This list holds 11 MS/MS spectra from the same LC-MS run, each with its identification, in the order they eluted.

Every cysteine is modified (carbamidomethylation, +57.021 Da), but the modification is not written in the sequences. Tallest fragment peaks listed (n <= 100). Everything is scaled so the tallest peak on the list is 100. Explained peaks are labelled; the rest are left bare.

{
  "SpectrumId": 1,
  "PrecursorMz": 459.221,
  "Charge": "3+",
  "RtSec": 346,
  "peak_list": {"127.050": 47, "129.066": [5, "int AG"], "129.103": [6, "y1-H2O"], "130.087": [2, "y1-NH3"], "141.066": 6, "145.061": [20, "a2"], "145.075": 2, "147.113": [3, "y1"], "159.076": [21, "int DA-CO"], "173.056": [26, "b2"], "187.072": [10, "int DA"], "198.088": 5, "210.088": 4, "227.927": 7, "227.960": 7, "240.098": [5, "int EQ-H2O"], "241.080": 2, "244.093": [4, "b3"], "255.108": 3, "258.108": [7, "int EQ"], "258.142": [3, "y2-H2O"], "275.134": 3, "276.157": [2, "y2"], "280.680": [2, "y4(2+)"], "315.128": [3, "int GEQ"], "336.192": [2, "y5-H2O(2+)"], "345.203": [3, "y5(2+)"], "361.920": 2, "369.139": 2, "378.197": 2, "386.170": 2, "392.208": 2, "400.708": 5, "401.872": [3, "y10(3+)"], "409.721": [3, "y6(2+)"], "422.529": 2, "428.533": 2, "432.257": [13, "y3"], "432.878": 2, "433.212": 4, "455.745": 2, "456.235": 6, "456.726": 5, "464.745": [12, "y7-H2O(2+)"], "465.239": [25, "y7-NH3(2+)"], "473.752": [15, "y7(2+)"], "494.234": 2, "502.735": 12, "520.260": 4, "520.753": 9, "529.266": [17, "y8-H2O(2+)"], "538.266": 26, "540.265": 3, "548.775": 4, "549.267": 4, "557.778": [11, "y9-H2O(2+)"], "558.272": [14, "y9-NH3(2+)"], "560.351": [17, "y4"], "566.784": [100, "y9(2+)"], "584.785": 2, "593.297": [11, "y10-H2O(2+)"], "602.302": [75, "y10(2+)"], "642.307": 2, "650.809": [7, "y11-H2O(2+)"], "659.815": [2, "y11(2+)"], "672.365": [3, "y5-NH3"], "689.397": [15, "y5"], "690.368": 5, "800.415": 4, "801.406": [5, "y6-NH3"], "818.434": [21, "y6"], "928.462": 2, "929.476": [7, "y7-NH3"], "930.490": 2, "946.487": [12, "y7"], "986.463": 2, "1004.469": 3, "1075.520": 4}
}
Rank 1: GDAGEQEEKREK, probability 0.99
Molecular formula: C54H90N18O24 | Bonds covered: 10 of 11 | Protein match: Uncharacterized protein KIAA0513 (Kiaa0513, Q8R0A7) | Neutral mass: 1374.641 Da

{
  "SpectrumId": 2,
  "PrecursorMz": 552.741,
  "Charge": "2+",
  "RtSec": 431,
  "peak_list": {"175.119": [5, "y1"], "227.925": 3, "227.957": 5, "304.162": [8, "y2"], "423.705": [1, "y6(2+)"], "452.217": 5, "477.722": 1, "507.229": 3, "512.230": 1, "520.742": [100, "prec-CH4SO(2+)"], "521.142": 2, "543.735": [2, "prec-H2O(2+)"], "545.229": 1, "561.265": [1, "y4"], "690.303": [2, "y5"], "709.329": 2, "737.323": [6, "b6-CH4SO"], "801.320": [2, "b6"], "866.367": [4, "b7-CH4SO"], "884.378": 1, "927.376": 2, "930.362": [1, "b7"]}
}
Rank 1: (-17.03)-QM(+15.99)REQEER, probability 0.99
Molecular formula: C42H69N15O18S | Bonds covered: 5 of 7 | Neutral mass: 1103.467 Da

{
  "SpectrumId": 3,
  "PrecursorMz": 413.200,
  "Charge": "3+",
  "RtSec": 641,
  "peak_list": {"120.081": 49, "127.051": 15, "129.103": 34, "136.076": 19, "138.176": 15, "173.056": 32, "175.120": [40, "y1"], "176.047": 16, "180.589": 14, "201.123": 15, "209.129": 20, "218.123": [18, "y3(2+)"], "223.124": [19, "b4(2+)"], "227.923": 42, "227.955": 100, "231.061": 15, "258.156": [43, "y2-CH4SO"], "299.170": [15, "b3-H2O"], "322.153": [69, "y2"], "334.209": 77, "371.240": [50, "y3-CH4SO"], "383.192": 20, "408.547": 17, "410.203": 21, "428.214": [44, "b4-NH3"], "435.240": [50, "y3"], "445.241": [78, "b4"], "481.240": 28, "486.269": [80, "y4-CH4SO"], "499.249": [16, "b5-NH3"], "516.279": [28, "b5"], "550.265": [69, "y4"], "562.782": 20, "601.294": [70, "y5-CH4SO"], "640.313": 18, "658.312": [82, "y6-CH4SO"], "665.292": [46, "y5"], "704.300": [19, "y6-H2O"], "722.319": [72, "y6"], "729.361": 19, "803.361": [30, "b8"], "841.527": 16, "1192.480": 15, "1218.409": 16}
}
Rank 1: KSTQAGDDLM(+15.99)R, probability 0.99
Molecular formula: C48H84N16O20S | Bonds covered: 7 of 10 | Neutral mass: 1236.578 Da

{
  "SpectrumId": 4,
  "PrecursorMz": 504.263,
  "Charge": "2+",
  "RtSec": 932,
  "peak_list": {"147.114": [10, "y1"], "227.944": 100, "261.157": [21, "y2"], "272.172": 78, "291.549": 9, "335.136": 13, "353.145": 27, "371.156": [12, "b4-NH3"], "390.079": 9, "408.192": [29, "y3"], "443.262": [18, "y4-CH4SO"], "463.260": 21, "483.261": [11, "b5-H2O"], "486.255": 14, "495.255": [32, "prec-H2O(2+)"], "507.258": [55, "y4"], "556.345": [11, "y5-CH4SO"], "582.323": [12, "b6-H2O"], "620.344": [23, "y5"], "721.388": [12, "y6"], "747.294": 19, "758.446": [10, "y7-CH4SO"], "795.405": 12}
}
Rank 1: QGTTLVM(+15.99)NK, probability 0.99
Molecular formula: C41H74N12O15S | Bonds covered: 6 of 8 | Neutral mass: 1006.511 Da

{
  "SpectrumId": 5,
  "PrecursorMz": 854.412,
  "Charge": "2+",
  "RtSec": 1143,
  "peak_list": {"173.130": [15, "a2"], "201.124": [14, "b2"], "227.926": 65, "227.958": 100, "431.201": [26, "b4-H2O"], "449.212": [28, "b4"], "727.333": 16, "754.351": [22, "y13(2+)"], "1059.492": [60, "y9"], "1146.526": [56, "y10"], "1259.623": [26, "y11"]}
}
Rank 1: TVTM(+15.99)ISPEDEQKGEK, probability 0.90
Molecular formula: C70H118N18O29S | Bonds covered: 4 of 14 | Neutral mass: 1706.809 Da

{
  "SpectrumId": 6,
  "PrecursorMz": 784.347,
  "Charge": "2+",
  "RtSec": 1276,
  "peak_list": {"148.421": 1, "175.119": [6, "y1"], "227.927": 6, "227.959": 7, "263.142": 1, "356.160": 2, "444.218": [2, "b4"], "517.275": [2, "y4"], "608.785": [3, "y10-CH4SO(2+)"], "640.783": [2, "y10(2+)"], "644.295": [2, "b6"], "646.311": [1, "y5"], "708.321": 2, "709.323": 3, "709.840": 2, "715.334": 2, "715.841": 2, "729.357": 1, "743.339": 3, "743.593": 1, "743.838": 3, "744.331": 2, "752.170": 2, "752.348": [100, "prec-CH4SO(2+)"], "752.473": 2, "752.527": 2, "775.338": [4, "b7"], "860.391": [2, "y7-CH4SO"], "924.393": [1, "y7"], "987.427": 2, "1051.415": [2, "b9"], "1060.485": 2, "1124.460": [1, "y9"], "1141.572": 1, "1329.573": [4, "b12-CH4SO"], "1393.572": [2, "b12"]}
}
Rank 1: ASERAEMM(+15.99)ELNDR, probability 0.85; alternatively ASERAEM(+15.99)MELNDR, probability 0.05
The fragments leave the site open.
Molecular formula: C60H102N20O25S2 | Bonds covered: 7 of 12 | Protein match: Glial fibrillary acidic protein (Gfap, P03995) | Neutral mass: 1566.679 Da

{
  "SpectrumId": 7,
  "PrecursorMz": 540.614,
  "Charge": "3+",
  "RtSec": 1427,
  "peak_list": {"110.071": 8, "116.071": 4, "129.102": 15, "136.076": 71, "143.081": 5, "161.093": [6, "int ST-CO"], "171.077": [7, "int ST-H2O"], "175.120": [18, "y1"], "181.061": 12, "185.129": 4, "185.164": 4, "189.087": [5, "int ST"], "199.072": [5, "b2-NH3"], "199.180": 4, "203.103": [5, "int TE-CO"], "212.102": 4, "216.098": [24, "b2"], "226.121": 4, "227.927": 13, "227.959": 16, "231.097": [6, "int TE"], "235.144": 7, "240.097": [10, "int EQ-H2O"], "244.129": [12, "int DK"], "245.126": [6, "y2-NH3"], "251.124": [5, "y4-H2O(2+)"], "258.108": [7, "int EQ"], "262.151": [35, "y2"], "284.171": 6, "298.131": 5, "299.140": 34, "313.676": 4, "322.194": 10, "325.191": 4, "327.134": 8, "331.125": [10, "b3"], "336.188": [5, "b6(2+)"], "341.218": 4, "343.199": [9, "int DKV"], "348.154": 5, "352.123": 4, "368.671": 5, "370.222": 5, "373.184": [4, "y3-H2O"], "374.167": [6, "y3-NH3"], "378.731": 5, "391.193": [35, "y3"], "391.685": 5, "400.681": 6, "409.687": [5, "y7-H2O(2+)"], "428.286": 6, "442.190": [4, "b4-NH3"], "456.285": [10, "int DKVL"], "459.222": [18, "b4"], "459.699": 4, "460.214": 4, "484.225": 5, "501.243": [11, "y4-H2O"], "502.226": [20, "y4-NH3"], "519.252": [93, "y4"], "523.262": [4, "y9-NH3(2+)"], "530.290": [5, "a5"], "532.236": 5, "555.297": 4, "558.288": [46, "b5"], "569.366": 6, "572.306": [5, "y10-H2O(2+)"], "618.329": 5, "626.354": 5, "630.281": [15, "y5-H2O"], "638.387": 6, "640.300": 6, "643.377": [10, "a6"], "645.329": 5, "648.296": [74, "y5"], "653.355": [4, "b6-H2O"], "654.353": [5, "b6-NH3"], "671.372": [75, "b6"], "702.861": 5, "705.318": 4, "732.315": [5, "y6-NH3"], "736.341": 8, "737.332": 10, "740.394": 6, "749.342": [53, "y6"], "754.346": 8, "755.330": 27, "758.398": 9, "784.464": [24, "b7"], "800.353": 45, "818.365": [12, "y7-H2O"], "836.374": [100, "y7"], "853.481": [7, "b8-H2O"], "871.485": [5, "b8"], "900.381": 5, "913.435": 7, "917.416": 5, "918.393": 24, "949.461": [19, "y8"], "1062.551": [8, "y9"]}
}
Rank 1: SQDKVLLSTEQESR, probability 0.99
Molecular formula: C66H114N20O27 | Bonds covered: 12 of 13 | Neutral mass: 1618.820 Da

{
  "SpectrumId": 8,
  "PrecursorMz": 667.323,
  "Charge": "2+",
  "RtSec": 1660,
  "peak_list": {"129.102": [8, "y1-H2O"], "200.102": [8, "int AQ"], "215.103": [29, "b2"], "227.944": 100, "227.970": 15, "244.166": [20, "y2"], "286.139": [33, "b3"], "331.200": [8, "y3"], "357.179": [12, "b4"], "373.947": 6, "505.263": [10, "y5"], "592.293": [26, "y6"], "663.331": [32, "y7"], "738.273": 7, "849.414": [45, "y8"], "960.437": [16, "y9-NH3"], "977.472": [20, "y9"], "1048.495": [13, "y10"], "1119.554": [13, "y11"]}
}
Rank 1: VDAAQWASSSSPK, probability 0.99
Molecular formula: C57H88N16O21 | Bonds covered: 9 of 12 | Protein match: Isoform 2 of Interactor protein for cytohesin exchange factors 1 (Ipcef1, Q5DU31-2) | Neutral mass: 1332.631 Da

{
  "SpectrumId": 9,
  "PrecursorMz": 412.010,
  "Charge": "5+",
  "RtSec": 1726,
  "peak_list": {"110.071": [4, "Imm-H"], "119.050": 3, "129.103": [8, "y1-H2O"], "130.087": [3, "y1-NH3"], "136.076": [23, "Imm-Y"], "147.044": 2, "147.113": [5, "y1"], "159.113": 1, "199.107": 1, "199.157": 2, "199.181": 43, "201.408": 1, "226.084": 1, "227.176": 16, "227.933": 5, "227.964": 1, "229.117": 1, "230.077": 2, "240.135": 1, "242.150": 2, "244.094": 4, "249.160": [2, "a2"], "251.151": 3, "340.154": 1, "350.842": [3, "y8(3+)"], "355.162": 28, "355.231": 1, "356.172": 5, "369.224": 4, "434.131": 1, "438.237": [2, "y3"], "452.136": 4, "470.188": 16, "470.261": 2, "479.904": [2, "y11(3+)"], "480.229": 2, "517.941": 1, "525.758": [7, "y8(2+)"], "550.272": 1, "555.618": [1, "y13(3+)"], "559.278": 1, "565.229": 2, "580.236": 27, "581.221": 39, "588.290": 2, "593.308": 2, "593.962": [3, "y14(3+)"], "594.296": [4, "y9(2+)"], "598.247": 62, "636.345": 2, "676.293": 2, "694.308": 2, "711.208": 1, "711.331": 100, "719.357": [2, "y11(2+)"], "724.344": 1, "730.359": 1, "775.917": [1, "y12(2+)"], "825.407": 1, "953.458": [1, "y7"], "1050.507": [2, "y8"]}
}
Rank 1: YLDNIHLHPEEEKYQK, probability 0.90
Molecular formula: C93H138N24O29 | Bonds covered: 9 of 15 | Protein match: UBX domain-containing protein 6 (Ubxn6, Q99PL6) | Neutral mass: 2055.014 Da

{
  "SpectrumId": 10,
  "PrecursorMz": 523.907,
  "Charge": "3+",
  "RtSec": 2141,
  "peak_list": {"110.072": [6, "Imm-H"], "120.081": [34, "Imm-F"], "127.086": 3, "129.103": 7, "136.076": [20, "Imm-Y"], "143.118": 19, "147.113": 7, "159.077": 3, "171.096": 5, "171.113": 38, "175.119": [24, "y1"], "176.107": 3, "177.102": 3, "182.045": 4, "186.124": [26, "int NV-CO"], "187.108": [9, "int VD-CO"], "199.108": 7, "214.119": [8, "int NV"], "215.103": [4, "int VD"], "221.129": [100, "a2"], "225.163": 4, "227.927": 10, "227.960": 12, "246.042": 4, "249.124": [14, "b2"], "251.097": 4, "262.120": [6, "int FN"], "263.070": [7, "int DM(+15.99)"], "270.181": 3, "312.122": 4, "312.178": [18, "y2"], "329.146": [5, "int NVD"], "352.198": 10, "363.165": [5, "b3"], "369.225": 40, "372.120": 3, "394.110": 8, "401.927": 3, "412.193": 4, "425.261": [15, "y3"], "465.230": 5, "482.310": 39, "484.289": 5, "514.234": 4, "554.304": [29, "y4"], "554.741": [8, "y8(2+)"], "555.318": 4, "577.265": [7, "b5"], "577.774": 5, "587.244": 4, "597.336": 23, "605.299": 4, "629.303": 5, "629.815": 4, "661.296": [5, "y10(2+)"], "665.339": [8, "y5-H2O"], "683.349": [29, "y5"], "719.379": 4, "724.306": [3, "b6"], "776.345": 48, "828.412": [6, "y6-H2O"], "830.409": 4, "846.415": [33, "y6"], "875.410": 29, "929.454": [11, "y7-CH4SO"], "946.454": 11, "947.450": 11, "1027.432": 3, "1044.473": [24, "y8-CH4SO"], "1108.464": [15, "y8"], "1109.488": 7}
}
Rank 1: TFNVDM(+15.99)YEEIHR, probability 0.99
Molecular formula: C68H100N18O23S | Bonds covered: 10 of 11 | Neutral mass: 1568.699 Da

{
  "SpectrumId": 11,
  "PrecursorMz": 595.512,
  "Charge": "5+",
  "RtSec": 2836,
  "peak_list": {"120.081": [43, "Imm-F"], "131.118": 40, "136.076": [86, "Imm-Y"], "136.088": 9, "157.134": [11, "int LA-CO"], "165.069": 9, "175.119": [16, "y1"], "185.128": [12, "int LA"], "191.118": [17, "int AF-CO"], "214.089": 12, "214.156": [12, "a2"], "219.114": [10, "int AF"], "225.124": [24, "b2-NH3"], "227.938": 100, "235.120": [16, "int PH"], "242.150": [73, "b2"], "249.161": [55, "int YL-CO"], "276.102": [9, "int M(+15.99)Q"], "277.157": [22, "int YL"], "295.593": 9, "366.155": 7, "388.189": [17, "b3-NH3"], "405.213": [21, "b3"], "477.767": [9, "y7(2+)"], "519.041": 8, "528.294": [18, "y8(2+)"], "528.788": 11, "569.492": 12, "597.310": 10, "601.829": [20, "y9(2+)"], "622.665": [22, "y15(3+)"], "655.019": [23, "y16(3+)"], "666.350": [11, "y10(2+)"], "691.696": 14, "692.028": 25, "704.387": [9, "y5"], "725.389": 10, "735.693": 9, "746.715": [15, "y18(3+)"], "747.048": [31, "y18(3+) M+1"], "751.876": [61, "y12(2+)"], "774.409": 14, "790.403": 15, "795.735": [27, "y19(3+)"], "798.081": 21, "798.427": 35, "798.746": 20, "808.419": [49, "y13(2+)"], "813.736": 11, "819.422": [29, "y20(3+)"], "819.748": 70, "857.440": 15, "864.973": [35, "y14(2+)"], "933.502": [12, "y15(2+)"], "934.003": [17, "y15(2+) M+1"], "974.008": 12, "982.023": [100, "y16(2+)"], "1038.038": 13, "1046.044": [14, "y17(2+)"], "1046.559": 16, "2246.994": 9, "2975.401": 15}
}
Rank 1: LQYLAFM(+15.99)QPHLLGNEFTHLEFPRR, probability 0.99
Molecular formula: C138H205N37O35S | Bonds covered: 17 of 23 | Neutral mass: 2972.524 Da

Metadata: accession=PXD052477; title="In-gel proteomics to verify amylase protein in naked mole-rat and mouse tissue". Organisms in this study: Mus musculus and Heterocephalus glaber. Tissue homogenized in RIPA, SDS-PAGE, gel bands (22-65 kDa) excised, reduced, alkylated, trypsin digested, StageTip cleanup; nanoLC C18 on Orbitrap Exploris 480 with FAIMS (-40/-60 V), DDA top 12. The sample: extract: in-gel tryptic digest. enzyme=trypsin. Run on Orbitrap Exploris 480, fragmented with HCD.